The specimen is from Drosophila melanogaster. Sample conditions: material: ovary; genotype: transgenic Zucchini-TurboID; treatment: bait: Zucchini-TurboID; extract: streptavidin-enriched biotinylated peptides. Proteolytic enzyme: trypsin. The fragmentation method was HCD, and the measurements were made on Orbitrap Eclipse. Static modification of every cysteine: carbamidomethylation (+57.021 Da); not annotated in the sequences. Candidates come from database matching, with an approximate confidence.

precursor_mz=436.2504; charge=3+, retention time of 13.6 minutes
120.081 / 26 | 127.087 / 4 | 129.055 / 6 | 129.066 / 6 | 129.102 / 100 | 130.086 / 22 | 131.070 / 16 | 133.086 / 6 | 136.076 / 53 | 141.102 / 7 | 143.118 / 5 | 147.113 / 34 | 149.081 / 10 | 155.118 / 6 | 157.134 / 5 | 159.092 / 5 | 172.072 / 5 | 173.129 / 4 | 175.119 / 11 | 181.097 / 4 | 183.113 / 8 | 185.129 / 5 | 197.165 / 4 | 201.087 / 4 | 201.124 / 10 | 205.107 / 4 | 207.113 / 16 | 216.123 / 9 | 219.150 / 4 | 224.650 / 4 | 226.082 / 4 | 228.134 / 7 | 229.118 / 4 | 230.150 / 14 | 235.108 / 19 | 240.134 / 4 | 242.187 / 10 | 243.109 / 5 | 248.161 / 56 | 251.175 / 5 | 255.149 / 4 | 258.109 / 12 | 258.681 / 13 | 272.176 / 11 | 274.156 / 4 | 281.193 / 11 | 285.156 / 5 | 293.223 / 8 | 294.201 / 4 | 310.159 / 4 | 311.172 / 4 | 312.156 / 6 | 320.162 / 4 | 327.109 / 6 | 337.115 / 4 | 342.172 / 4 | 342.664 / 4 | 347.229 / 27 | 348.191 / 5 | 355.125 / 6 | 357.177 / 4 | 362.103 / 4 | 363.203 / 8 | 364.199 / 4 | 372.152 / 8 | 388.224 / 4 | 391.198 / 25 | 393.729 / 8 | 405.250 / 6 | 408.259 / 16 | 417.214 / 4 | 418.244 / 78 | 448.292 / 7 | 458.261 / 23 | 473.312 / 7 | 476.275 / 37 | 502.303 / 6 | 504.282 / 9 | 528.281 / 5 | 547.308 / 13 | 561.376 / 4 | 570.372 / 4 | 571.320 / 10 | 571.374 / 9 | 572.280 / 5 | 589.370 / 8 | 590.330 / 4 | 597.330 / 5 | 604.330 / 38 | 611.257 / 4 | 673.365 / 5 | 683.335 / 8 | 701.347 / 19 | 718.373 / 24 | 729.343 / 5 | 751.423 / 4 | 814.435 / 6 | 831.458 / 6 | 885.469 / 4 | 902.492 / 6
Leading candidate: LKYALNGAEVTK
Posterior probability: 0.99
Mods: none
Molecular formula: C59H99N15O18
Precursor mass error: +0.1 ppm
Cleavages seen: 10 of 11
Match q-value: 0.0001
Protein: Small ribosomal subunit protein eS4 (RpS4, P41042)
Protein positions: 52-63
Species: Drosophila melanogaster
Order taken from the database: A4-L5
Assignments: 147.113 [y1], 248.161 [y2], 347.229 [y3], 476.275 [y4], 547.308 [y5], 274.156 [y5 2+], 604.330 [y6], 718.373 [y7], 902.492 [y9], 597.330 [y11 2+], 242.187 [b2], 405.250 [b3], 589.370 [b5], 129.102 [y1-H2O], 130.086 [y1-NH3], 230.150 [y2-H2O], 458.261 [y4-H2O], 701.347 [y7-NH3], 885.469 [y9-NH3], 388.224 [b3-NH3], 561.376 [a5], 243.109 [NGA internal], 258.109 [GAE internal], 285.156 [LNG internal], 348.191 [YAL internal], 357.177 [GAEV internal], 363.203 [KYA internal], 372.152 [NGAE internal], 136.076 [immonium Y]